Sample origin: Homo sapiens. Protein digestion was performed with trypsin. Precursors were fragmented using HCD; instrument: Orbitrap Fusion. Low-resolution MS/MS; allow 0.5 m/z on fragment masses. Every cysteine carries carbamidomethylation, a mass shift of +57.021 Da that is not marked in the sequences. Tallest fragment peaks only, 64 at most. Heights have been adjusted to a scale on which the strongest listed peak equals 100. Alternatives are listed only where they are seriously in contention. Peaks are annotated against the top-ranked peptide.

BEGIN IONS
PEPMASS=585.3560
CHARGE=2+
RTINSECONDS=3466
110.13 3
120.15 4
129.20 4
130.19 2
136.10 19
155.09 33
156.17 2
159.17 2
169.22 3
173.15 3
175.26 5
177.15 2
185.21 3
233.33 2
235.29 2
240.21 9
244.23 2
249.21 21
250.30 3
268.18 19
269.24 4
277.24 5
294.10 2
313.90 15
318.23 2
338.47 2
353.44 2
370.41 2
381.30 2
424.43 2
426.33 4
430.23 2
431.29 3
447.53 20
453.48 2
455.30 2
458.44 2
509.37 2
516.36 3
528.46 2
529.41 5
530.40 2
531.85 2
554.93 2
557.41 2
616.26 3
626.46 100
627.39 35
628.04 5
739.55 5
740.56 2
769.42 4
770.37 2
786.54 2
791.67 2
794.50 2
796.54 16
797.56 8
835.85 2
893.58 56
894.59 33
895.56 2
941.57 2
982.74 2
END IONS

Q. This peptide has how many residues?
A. 11 residues long.

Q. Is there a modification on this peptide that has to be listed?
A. No.

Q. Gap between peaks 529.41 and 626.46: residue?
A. The spacing of 97.05 matches proline (P), whose residue mass is 97.05.

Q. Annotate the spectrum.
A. 175.26 = y1+ +R, 529.41 = y5+, 626.46 = y6+ +P, 313.90 = y6++, 739.55 = y7+ +I, 796.54 = y8+ +G, 893.58 = y9+ +P, 447.53 = y9++, 277.24 = b2+ +LY, 431.29 = b4+ +PG, 249.21 = a2+, 516.36 = a5+, 136.10 = immonium Y, 530.40 = y5+ iso1, 627.39 = y6+ iso1, 740.56 = y7+ iso1, 797.56 = y8+ iso1, 894.59 = y9+ iso1

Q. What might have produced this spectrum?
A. LYPGIPAALVR - 99%